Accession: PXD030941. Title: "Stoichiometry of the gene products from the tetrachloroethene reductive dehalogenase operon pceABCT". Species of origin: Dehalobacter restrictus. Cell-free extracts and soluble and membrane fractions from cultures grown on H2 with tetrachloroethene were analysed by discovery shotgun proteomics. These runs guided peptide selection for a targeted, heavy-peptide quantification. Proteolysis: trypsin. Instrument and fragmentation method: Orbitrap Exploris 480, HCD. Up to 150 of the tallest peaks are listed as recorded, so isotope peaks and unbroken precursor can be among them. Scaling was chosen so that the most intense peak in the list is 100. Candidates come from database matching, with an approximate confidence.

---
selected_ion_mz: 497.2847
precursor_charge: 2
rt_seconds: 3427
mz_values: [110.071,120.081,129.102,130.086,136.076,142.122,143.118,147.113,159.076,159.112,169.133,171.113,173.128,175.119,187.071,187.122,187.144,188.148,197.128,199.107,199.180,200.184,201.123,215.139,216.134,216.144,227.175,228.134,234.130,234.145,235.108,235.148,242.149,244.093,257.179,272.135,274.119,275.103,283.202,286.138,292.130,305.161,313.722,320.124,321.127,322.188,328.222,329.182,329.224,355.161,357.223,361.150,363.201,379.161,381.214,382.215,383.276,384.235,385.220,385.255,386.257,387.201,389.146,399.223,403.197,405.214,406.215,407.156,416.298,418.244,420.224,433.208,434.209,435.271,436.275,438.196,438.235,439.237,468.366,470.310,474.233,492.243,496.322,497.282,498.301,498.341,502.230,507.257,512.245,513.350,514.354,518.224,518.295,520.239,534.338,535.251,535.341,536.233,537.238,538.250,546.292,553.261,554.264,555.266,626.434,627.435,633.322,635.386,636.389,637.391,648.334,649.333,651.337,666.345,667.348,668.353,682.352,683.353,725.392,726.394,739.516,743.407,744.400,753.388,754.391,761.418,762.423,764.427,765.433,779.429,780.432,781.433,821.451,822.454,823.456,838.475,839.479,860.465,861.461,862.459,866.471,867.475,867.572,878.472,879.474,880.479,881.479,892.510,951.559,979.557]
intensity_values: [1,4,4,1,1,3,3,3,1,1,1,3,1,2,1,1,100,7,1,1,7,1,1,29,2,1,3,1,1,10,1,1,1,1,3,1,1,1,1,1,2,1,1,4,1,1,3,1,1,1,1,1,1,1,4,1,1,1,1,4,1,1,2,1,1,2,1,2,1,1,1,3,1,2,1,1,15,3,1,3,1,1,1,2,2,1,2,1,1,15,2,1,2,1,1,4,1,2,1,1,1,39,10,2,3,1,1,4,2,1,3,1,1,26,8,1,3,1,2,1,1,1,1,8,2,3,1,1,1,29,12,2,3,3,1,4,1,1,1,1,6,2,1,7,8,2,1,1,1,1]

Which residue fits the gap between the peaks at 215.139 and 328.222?
The gap is 113.083, which matches leucine or isoleucine (L/I), residue mass 113.084.

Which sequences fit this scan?
1. TIILN[Deamidated]GFSK (firm)

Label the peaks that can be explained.
  120.08 imm. F
  129.10 y1-H2O
  130.09 y1-NH3
  147.11 y1
  187.14 a2
  188.15 a2 isotope
  197.13 b2-H2O
  199.18 internal II-CO
  200.18 internal II-CO isotope
  215.14 b2
  216.13 y2-H2O
  216.14 b2 isotope
  227.18 internal II
  234.15 y2
  235.11 internal FS
  235.15 y2 isotope
  274.12 internal GFS-H2O
  286.14 internal LN[Deamidated]G
  292.13 internal GFS
  320.12 internal N[Deamidated]GF
  321.13 internal N[Deamidated]GF isotope
  328.22 b3
  329.22 b3 isotope
  363.20 y3-H2O
  381.21 y3
  382.22 y3 isotope
  399.22 internal ILN[Deamidated]G
  407.16 internal N[Deamidated]GFS
  420.22 y4-H2O
  433.21 internal LN[Deamidated]GF
  434.21 internal LN[Deamidated]GF isotope
  438.24 y4
  439.24 y4 isotope
  497.28 p^2
  535.25 y5-H2O
  536.23 y5-NH3
  537.24 y5-NH3 isotope
  553.26 y5
  554.26 y5 isotope
  555.27 y5 2nd isotope
  648.33 y6-H2O
  649.33 y6-H2O isotope
  666.35 y6
  667.35 y6 isotope
  668.35 y6 2nd isotope
  761.42 y7-H2O
  762.42 y7-H2O isotope
  779.43 y7
  780.43 y7 isotope
  781.43 y7 2nd isotope
  892.51 y8

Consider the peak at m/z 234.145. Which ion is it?
The signal at m/z 234.145 is annotated y2: the last 2 residues (SK), charge 1+.

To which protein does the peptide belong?
Aminotransferase (GQ588_08620, A0A857DH78), residues 229 to 237.

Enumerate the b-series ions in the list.
b2 and b3.